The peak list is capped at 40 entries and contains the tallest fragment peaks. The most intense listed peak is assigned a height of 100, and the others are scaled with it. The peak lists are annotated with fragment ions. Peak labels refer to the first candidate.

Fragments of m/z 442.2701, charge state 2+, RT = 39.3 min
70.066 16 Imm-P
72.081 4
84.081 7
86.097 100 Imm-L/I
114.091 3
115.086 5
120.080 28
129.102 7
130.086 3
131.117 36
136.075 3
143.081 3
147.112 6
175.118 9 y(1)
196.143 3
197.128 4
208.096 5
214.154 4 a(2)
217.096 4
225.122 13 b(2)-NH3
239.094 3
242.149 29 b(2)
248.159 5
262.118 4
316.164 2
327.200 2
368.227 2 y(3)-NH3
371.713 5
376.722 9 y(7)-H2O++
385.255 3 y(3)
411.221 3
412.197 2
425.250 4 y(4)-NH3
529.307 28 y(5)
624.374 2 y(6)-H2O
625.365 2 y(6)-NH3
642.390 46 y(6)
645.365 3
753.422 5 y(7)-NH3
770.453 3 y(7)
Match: LQLSGPLR
Confidence in the match: near certain, 99%
Modified residues: none
Calculated monoisotopic mass: 882.5287 Da
Intensity explained: 65%
Backbone bonds with an ion: 5 of 7
From protein: Putative O-methyltransferase, family 2 (NITMOv2_3654, A0A0K2GGH7)
Organism: Nitrospira moscoviensis

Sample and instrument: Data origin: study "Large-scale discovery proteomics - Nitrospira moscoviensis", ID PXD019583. This sample is of Nitrospira moscoviensis origin. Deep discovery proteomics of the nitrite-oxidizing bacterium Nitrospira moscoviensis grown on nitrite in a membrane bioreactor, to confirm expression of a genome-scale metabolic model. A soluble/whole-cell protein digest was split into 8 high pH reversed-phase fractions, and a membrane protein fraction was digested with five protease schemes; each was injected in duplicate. Conditions of this sample: run type: fraction series; strain: M-1; genome: NZ_CP011801.1; material: cells; medium: NOB mineral salts medium with nitrite; setting: membrane bioreactor, steady state; extract: soluble protein fraction, high pH reversed-phase fractionated; fraction: high pH fraction 5. Digested with trypsin. MS used: Q Exactive.